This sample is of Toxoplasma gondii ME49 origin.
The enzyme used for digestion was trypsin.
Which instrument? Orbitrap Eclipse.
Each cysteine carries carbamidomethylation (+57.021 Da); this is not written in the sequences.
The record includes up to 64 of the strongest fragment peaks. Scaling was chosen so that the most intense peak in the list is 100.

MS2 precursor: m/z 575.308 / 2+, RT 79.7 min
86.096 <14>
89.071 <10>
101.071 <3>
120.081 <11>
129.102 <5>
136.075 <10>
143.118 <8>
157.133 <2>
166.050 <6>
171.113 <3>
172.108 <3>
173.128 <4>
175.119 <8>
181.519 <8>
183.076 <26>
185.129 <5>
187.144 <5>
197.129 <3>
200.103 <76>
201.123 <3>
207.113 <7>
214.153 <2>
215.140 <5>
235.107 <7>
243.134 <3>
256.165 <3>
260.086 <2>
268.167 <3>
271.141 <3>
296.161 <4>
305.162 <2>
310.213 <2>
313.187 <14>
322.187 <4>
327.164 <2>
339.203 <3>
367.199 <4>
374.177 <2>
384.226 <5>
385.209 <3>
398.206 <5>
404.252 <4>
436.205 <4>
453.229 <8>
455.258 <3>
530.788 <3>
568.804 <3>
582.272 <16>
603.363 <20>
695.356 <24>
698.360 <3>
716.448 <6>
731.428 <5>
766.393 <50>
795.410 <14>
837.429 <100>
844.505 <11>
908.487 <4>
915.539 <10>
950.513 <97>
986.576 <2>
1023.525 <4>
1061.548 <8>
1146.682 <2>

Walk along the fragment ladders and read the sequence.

The neutral mass of the precursor (m/z 575.308, 2+) is 1148.601 Da.

Start at 19.018 (water plus a proton) and follow the y series from the C-terminus:
y1 175.119: +156.101 = R
y2 322.187: +147.068 = F
y3 453.229: +131.042 = M
y4 582.272: +129.043 = E
y5 695.356: +113.084 = L/I
y6 766.393: +71.037 = A
y7 837.429: +71.036 = A
y8 950.513: +113.084 = L/I
Gap between the last y ion and the whole peptide (MH+): 199.10 = a gap, perhaps A + Q

With a proton (1.007) as the starting point, the b ladder from the N-terminus reads:
b2 200.103: +199.096 = a gap, perhaps A + Q
b3 313.187: +113.084 = L/I
b4 384.226: +71.039 = A
b5 455.258: +71.032 = A

From these steps alone: {199.096}LAALEMFR. Mass does not tell L from I, so L stands for either.

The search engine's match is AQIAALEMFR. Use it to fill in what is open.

AQ weighs 199.096, for the gap of 199.096.
Peptide mass: 1148.601 Da (calculated).

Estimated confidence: 99%
Peaks accounted for: y1 +R (175.119) | y2 +F (322.187) | y3 +M (453.229) | y4 +E (582.272) | y5 +L (695.356) | y6 +A (766.393) | y7 +A (837.429) | y8 +I (950.513) | b2 +AQ (200.103) | b3 +I (313.187) | b4 +A (384.226) | b5 +A (455.258) | y2-NH3 (305.162) | y3-NH3 (436.205) | y9-NH3 (1061.548) | y9-H2O 2+ (530.788) | b2-NH3 (183.076) | b3-NH3 (296.161) | b4-NH3 (367.199) | a2 (172.108) | internal-IA-CO (157.133) | internal-IA (185.129) | internal-LE-CO (215.140) | internal-LE (243.134) | internal-IAA (256.165) | internal-LEM (374.177) | internal-AALE (385.209) | imm. L/I (86.096) | imm. Q (101.071) | imm. F (120.081)